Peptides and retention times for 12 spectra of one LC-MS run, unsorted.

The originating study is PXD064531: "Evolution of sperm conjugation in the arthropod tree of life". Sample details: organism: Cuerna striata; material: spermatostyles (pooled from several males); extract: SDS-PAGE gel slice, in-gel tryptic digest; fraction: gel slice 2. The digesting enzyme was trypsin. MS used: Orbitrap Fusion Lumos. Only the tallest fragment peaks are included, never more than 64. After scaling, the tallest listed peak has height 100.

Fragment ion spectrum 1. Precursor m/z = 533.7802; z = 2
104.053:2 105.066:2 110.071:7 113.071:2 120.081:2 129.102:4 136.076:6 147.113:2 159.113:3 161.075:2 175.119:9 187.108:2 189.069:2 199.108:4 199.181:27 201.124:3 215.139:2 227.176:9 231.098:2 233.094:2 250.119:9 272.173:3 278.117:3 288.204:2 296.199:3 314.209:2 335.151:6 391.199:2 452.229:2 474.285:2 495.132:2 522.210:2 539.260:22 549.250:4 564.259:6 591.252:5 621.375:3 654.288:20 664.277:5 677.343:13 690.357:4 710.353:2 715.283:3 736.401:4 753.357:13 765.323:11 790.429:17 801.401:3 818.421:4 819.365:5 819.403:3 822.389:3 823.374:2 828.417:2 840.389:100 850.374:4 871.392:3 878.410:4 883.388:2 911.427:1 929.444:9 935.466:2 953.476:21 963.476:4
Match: ILSVDSNYR 99%
Fragment assignments:
ion	m/z
y7	840.389
a2	199.181
y4	539.260
y8	953.476
y5	654.288
y6	753.357
b2	227.176
internal-NY-CO	250.119
y1	175.119
imm Y	136.076
internal-LS	201.124
b3-H2O	296.199
internal-NY	278.117
internal-SV-CO	159.113
y8-H2O	935.466
internal-SV	187.108
y3	452.229
b3	314.209
RT: 53.1 min

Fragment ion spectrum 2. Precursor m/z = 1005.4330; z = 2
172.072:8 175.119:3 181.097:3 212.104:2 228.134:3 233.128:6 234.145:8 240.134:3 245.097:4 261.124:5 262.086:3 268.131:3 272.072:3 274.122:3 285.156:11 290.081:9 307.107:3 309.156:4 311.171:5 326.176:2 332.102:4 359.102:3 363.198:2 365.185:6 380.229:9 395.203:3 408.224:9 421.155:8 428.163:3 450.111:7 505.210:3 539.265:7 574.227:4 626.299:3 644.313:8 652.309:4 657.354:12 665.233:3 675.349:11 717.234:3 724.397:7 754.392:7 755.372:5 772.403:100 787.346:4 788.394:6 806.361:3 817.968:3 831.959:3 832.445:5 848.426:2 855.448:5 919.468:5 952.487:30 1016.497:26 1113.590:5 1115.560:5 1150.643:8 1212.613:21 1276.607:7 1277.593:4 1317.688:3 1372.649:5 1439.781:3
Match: GNLC[Carbamidomethyl]EC[Carbamidomethyl]PYPM[Oxidation]PPNVMSK 99%
Fragment assignments:
ion	m/z
y7	772.403
y9-CH4SO	952.487
y9	1016.497
y11-CH4SO	1212.613
b3	285.156
y6	675.349
internal-PPNV	408.224
internal-C[Carbamidomethyl]E	290.081
b2	172.072
y2	234.145
internal-C[Carbamidomethyl]PY	421.155
internal-C[Carbamidomethyl]EC[Carbamidomethyl]	450.111
y11	1276.607
internal-PPNVM	539.265
y7-H2O	754.392
y3	365.185
internal-PY-CO	233.128
y10-CH4SO	1115.560
internal-PY	261.124
internal-PNV	311.171
y7-NH3	755.372
internal-PPN	309.156
internal-PM[Oxidation]	245.097
b5	574.227
internal-PM[Oxidation]PPNV	652.309
internal-LC[Carbamidomethyl]	274.122
internal-PPNVMS	626.299
b6-NH3	717.234
internal-PYPM[Oxidation]	505.210
internal-NL	228.134
internal-C[Carbamidomethyl]E-H2O	272.072
internal-C[Carbamidomethyl]E-CO	262.086
b4-NH3	428.163
b3-NH3	268.131
internal-PN	212.104
RT: 70.7 min

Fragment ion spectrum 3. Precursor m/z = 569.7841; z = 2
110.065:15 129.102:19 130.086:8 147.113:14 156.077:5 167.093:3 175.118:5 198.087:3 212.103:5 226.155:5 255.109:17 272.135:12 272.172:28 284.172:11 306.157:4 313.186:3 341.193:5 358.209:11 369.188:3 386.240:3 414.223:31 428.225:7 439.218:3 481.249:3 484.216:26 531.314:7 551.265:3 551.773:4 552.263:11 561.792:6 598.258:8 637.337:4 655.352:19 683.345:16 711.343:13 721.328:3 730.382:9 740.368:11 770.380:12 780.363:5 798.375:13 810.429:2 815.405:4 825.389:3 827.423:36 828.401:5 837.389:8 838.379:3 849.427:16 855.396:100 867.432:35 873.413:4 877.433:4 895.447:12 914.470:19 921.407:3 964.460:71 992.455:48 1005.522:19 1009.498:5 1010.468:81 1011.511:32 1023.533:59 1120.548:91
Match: DRPDGGISGHK 99%
Fragment assignments:
ion	m/z
b9	855.396
a10	964.460
y10	1023.533
b10	992.455
y9	867.432
b4	484.216
y7	655.352
y10-H2O	1005.522
y1-H2O	129.102
b2-NH3	255.109
a7	683.345
y9-H2O	849.427
y1	147.113
b7	711.343
b8	798.375
b2	272.135
y8	770.380
y2	284.172
y1-NH3	130.086
b6	598.258
b9-H2O	837.389
y4	428.225
b8-H2O	780.363
y3	341.193
y7-H2O	637.337
b3	369.188
RT: 21.0 min

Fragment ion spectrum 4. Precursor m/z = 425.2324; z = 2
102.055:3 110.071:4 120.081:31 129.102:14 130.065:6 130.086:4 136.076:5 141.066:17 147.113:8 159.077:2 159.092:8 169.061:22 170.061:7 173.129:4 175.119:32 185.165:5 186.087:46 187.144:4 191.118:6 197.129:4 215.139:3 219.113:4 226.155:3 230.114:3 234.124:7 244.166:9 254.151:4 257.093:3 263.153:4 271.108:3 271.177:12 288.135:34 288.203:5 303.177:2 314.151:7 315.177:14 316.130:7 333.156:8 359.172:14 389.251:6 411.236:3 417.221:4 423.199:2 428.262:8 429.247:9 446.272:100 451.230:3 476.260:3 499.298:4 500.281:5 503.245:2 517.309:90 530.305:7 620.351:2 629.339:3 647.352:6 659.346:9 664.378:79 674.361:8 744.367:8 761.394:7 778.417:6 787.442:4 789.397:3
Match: ANFAGTIR 99%
Fragment assignments:
ion	m/z
y4	446.272
y5	517.309
y6	664.378
b2	186.087
y1	175.119
imm F	120.081
b2-NH3	169.061
internal-GT-H2O	141.066
y2-NH3	271.177
y4-NH3	429.247
b3	333.156
y4-H2O	428.262
b3-NH3	316.130
y7-NH3	761.394
internal-FA-CO	191.118
y6-NH3	647.352
y7	778.417
y3	389.251
y2	288.203
y5-NH3	500.281
y5-H2O	499.298
internal-TI-H2O	197.129
internal-FA	219.113
internal-TI-CO	187.144
internal-TI	215.139
internal-AGT	230.114
internal-GT	159.077
RT: 43.9 min

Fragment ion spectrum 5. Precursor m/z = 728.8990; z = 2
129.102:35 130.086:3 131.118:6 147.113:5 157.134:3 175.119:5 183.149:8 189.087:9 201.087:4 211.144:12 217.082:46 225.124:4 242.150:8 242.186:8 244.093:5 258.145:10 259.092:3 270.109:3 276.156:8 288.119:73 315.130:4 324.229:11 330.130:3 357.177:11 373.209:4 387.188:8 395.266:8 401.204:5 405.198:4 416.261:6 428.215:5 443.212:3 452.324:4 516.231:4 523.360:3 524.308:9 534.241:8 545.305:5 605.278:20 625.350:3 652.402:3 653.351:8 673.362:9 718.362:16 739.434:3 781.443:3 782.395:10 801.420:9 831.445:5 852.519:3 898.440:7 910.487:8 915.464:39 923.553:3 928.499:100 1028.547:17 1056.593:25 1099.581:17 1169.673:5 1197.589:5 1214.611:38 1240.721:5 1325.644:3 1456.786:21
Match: SEALKPIIAEEEK 99%
Fragment assignments:
ion	m/z
y8	928.499
b3	288.119
b2	217.082
y1-H2O	129.102
y9	1056.593
precursor	1456.786
y5	605.278
y6	718.362
internal-PI	211.144
internal-PII	324.229
y2-H2O	258.145
a2	189.087
internal-PIIAE	524.308
y4	534.241
internal-PIIAEE	653.351
y3-H2O	387.188
internal-PIIA	395.266
y8-H2O	910.487
y2	276.156
internal-PI-CO	183.149
internal-LK	242.186
y7	831.445
y1	147.113
b4	401.204
y11	1240.721
y10	1169.673
y3	405.198
a4	373.209
y4-H2O	516.231
internal-LKPI	452.324
internal-EA	201.087
b7	739.434
y1-NH3	130.086
internal-EE	259.092
internal-IAEE	443.212
internal-AEE	330.130
b8	852.519
b3-H2O	270.109
b9	923.553
RT: 52.9 min

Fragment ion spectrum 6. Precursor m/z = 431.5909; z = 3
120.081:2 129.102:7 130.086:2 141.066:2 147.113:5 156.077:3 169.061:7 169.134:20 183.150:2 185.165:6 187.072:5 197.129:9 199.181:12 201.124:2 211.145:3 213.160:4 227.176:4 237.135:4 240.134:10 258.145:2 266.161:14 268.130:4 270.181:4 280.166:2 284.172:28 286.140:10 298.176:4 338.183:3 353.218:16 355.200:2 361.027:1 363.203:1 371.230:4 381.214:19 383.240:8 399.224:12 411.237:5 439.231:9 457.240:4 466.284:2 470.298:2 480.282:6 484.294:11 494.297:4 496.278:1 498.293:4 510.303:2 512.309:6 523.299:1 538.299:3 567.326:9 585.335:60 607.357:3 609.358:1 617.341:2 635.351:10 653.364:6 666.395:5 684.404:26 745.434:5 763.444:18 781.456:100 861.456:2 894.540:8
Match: EGVILPVTTVHK 99%
Fragment assignments:
ion	m/z
y7	781.456
y5	585.335
y2	284.172
y6	684.404
internal-PV-CO	169.134
b4-H2O	381.214
y7-H2O	763.444
y2-H2O	266.161
internal-IL-CO	199.181
b4	399.224
internal-PVTTVH	635.351
b3	286.140
internal-PV	197.129
y5-H2O	567.326
internal-TTVH	439.231
y8	894.540
y3	383.240
y1-H2O	129.102
b2-H2O	169.061
internal-VI-CO	185.165
b5	512.309
y6-H2O	666.395
b2	187.072
y1	147.113
internal-IL	227.176
a4	371.230
internal-VH	237.135
internal-GVI	270.181
internal-PVT	298.176
internal-VI	213.160
b3-H2O	268.130
internal-PVTTV	498.293
b5-H2O	494.297
internal-TVH	338.183
internal-LP	211.145
internal-LP-CO	183.150
y1-NH3	130.086
internal-VT	201.124
internal-PVT-H2O	280.166
a3	258.145
b6	609.358
RT: 60.6 min

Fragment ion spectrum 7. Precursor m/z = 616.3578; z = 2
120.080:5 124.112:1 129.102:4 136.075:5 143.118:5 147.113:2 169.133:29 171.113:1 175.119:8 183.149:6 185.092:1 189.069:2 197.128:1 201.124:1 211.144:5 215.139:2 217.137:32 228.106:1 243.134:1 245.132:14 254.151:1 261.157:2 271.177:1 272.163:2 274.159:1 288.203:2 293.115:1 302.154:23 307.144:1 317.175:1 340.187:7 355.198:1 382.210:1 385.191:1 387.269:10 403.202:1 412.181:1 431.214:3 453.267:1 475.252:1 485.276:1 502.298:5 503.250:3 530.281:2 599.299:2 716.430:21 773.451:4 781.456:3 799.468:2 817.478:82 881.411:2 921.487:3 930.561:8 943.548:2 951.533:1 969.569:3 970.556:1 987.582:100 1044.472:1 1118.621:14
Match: LMGITTLDVIR 99%
Fragment assignments:
ion	m/z
y9	987.582
y7	817.478
a2	217.137
b3	302.154
y6	716.430
y10	1118.621
b2	245.132
y3	387.269
y1	175.119
y8	930.561
y4	502.298
internal-GI-CO	143.118
y9-H2O	969.569
internal-TTLD	431.214
y7-H2O	799.468
y2	288.203
internal-MG	189.069
internal-GIT	272.163
internal-IT	215.139
y4-NH3	485.276
a3	274.159
y9-NH3	970.556
y2-NH3	271.177
internal-IT-H2O	197.128
internal-GIT-H2O	254.151
internal-MGIT	403.202
internal-GI	171.113
RT: 92.0 min

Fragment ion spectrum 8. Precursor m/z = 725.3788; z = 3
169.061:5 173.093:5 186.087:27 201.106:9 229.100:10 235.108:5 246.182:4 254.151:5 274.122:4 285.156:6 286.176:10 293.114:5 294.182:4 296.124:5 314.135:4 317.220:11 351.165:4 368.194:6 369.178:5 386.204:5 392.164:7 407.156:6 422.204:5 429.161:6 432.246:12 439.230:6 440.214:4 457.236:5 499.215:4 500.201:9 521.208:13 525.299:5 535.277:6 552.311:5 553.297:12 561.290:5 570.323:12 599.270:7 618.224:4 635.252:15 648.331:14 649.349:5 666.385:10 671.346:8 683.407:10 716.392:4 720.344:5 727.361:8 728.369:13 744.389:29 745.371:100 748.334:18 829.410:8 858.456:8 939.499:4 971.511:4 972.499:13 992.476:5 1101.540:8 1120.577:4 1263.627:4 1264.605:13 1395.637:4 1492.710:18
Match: ANVTALLPMYENLPSENAVK 98%
Fragment assignments:
ion	m/z
y7	744.389
b2	186.087
internal-PMYENL	748.334
internal-PMYEN	635.252
internal-PMYE	521.208
b6-NH3	553.297
b6	570.323
y3	317.220
internal-TAL	286.176
b7-NH3	666.385
b7	683.407
y7-NH3	727.361
internal-PMY	392.164
internal-YEN	407.156
b4-H2O	368.194
b3	285.156
b5-H2O	439.230
b2-NH3	169.061
internal-PSE-H2O	296.124
b4-NH3	369.178
b5	457.236
b4	386.204
b6-H2O	552.311
internal-PSENA	499.215
b5-NH3	440.214
internal-PSE	314.135
y11	1263.627
y2	246.182
y9	971.511
RT: 98.5 min

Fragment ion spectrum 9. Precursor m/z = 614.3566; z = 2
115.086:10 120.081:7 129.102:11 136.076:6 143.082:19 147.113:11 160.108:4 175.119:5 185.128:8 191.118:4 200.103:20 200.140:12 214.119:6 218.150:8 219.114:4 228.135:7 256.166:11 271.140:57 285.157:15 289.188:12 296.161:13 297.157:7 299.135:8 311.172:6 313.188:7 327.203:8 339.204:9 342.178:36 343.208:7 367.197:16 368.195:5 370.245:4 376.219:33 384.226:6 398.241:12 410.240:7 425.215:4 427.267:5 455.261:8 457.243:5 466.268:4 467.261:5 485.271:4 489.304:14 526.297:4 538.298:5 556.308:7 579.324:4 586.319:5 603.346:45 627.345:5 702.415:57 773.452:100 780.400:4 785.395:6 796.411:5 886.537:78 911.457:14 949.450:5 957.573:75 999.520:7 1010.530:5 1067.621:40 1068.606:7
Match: AAQALAVNISAAK 99%
Fragment assignments:
ion	m/z
y8	773.452
y9	886.537
y10	957.573
b3	271.140
y7	702.415
y6	603.346
y11-H2O	1067.621
b4	342.178
y4	376.219
internal-AQ	200.103
b2	143.082
internal-AVN	285.157
y5	489.304
y2-H2O	200.140
y3	289.188
internal-LAVN	398.241
y1-H2O	129.102
internal-ALA	256.166
y1	147.113
a2	115.086
y2	218.150
b5	455.261
internal-VNI	327.203
internal-AL	185.128
y11-NH3	1068.606
internal-NI	228.135
internal-QAL	313.188
internal-VN	214.119
internal-AQAL	384.226
y6-NH3	586.319
a5	427.267
b6	526.297
RT: 58.8 min

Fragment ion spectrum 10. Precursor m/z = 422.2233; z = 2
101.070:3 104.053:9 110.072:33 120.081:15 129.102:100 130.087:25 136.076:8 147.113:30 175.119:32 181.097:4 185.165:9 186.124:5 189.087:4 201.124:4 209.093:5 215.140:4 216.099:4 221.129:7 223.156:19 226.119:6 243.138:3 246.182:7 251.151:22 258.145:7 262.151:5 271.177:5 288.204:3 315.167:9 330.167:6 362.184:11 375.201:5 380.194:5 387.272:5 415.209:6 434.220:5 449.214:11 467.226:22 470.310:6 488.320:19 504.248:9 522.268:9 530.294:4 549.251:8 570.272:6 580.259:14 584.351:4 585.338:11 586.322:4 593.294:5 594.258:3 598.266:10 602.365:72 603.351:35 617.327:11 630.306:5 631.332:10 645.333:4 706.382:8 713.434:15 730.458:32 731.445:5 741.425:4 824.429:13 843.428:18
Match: HLESMVK 99%
Fragment assignments:
ion	m/z
y1-H2O	129.102
imm H	110.072
y1	147.113
y1-NH3	130.087
b4	467.226
b2	251.151
a2	223.156
b5-H2O	580.259
b4-H2O	449.214
b3-H2O	362.184
b5	598.266
imm M	104.053
y6	706.382
y2	246.182
a5	570.272
internal-LES	330.167
b3	380.194
y5	593.294
RT: 32.0 min

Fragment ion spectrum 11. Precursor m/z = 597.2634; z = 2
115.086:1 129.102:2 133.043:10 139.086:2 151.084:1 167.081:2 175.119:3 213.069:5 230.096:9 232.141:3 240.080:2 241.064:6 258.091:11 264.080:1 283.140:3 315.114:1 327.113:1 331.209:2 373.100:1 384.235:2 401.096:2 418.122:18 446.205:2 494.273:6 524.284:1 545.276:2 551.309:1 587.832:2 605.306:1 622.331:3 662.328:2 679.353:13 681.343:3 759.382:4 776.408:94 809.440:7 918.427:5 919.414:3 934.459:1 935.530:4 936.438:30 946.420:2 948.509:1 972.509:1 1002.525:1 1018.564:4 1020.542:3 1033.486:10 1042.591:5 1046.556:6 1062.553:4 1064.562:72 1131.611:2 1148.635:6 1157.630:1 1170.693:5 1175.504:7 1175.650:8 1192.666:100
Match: C[Carbamidomethyl]PC[Carbamidomethyl]PGQYVGR 99%
Fragment assignments:
ion	m/z
y7	776.408
y8	936.438
b3	418.122
y6	679.353
b2	258.091
y9	1033.486
a1	133.043
a2	230.096
y4	494.273
y7-NH3	759.382
y2	232.141
y8-NH3	919.414
y5	622.331
internal-PGQ	283.140
y1	175.119
y3	331.209
b2-H2O	240.080
internal-PGQY	446.205
internal-PGQYV	545.276
y6-NH3	662.328
y5-NH3	605.306
internal-C[Carbamidomethyl]PG	315.114
RT: 42.7 min

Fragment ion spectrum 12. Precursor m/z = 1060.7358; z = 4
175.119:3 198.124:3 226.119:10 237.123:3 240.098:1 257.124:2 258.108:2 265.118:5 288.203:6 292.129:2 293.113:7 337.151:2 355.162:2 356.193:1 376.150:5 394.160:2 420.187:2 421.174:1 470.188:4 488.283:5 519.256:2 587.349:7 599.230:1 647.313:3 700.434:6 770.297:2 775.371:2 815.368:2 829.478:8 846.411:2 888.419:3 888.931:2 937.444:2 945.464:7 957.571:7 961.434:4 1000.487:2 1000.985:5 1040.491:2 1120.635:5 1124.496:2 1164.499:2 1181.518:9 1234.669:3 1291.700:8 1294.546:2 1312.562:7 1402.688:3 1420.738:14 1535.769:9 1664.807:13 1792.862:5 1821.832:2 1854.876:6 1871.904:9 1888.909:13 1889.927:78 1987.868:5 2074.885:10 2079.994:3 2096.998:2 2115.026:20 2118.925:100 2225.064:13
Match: VAGQYQQADYGMYETYEQPQPQEDEGNYKEIVAEIR 99%
Fragment assignments:
ion	m/z
y16	1889.927
y18	2115.026
y12	1420.738
y19-H2O	2225.064
y14	1664.807
internal-QP	226.119
b11	1181.518
y13	1535.769
y16-H2O	1871.904
y11	1291.700
y7	829.478
b12	1312.562
y8	957.571
y16++	945.464
internal-YE	293.113
y5	587.349
y2	288.203
y6	700.434
y17-NH3++	1000.985
y4	488.283
y9	1120.635
y15	1792.862
internal-YET-H2O	376.150
internal-TY	265.118
internal-PQED	470.188
b9	961.434
y15-NH3++	888.419
internal-TY-CO	237.123
y1	175.119
y10	1234.669
internal-QP-CO	198.124
b6	647.313
internal-QYQ	420.187
internal-YET	394.160
b7	775.371
y18-H2O	2096.998
b5	519.256
b10	1124.496
b12-H2O	1294.546
internal-QQ	257.124
internal-EQP	355.162
b11-NH3	1164.499
internal-EQ	258.108
y17-H2O++	1000.487
b8	846.411
internal-EQP-H2O	337.151
internal-QY	292.129
internal-PQEDE	599.230
internal-YEQ	421.174
internal-EQ-H2O	240.098
b4	356.193
RT: 88.7 min